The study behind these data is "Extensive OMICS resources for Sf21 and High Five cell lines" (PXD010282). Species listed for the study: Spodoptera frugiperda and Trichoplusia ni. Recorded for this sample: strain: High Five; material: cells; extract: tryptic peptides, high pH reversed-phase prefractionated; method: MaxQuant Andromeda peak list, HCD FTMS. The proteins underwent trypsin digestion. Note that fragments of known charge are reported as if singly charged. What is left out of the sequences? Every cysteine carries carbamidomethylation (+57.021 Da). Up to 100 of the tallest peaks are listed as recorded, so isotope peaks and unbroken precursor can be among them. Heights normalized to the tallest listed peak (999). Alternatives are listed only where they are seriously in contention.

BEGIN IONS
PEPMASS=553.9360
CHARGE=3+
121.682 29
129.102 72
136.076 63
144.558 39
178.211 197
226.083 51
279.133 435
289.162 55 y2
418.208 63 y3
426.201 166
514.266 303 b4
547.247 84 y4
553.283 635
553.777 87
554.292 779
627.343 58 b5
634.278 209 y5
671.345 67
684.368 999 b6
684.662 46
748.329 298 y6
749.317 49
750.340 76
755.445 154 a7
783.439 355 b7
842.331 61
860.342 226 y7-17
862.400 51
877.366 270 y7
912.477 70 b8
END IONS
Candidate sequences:
1. RLQ(deam)DIGVENSEENR [probable, 95%]
Modifications: deamidation on Q3
Theoretical neutral mass: 1658.7860 Da
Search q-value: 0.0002
Protein match: Fructose-bisphosphate aldolase (LOC113493218, A0A7E5VF44)
Protein positions: 71-84
Species: Trichoplusia ni
Neutral mass: 1658.786 Da